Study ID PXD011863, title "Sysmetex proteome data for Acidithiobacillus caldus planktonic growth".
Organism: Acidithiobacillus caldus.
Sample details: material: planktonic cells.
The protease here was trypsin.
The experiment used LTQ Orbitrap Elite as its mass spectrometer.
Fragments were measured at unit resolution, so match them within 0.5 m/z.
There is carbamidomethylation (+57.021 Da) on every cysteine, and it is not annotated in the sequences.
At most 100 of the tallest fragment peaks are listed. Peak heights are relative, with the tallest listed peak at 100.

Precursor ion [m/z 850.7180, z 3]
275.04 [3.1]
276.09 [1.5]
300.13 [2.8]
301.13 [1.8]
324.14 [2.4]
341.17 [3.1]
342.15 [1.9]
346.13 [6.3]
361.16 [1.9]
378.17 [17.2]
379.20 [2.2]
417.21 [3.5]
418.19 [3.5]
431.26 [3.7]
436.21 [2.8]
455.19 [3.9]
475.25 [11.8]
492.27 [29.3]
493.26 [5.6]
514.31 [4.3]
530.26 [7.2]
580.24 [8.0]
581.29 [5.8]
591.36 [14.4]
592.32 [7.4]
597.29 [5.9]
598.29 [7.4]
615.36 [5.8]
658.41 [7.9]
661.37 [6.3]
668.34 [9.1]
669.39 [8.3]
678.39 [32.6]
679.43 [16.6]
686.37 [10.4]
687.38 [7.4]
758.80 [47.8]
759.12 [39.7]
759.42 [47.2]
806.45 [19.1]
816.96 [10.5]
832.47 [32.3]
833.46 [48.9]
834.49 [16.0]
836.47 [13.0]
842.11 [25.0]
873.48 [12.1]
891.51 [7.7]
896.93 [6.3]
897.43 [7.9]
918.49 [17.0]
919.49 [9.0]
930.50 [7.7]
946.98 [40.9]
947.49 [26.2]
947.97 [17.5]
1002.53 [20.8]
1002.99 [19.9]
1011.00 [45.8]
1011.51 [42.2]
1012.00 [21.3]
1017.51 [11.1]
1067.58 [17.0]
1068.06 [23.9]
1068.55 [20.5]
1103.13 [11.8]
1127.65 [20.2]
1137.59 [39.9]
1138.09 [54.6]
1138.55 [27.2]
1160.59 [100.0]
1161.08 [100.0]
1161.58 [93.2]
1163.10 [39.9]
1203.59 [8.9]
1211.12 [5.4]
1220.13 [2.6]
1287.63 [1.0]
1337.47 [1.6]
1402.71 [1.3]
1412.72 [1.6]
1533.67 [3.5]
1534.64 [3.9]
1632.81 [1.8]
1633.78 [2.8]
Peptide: MVDALQFFEEHGEVCPAQWEK (confident, 99%)
Mods: only the fixed ones; Chemical formula: C114H164N28O35S2; Calculated mass: 2549.1355 Da; Bonds covered: 12 of 20; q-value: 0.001; Protein: Thioredoxin peroxidase (BAE27_10645, A0A1E7YS80); Position in protein: 157-177; Species: Acidithiobacillus caldus; Residues whose order the peaks leave open: M1-V2, F8-H11, G12-E13, A17-W19, E20-K21
Fragment matches: 661.37 is y5 | 918.49 is y7 | 1017.51 is y8 | 1203.59 is y10 | 873.48 is y14(2+) | 946.98 is y15(2+) | 1011.00 is y16(2+) | 1067.58 is y17(2+) | 1103.13 is y18(2+) | 1160.59 is y19(2+) | 346.13 is b3 | 417.21 is b4 | 530.26 is b5 | 658.41 is b6 | 1533.67 is b13 | 1632.81 is b14 | 816.96 is b14(2+) | 896.93 is b15(2+) | 1138.09 is b19(2+) | 919.49 is y7+i | 1534.64 is b13+i